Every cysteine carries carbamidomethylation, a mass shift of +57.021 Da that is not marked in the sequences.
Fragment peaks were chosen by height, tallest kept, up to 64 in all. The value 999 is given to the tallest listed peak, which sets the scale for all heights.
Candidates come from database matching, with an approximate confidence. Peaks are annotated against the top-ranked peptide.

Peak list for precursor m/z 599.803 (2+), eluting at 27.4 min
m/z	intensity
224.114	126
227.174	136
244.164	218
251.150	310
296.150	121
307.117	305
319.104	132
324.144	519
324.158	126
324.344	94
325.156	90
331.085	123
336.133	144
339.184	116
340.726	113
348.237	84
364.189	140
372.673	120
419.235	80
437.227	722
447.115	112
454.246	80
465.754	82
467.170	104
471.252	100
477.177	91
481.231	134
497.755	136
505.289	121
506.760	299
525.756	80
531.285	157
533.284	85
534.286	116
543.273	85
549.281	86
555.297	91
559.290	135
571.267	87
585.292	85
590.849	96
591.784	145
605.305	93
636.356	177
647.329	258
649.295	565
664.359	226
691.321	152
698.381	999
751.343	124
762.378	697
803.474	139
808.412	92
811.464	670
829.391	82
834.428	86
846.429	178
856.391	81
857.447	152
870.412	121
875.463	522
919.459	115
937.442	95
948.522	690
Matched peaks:
y7-CH4SO 698.38
b3 437.23
y7 762.38
y9-CH4SO 948.52
y8-CH4SO 811.46
y6 649.30
y8 875.46
b2 324.14
y9^2 506.76
b5-NH3 647.33
b5 664.36
y2 244.16
a5 636.36
y8-H2O 857.45
y9-H2O^2 497.76
internal NM[Oxidation]G 319.10
a2 296.15
y5-CH4SO 471.25
b8-H2O 937.44
y6^2 325.16
Likeliest peptide: WHLINM[Oxidation]GSPK (firm)
PTMs: oxidation on M6
Chemical formula: C54H83N15O14S
Explained intensity: 58%
Observed mass: 1197.591 Da
Order taken from the database: M6-S8, P9-K10

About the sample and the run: The proteins had been digested by trypsin. MS/MS acquired on timsTOF Pro.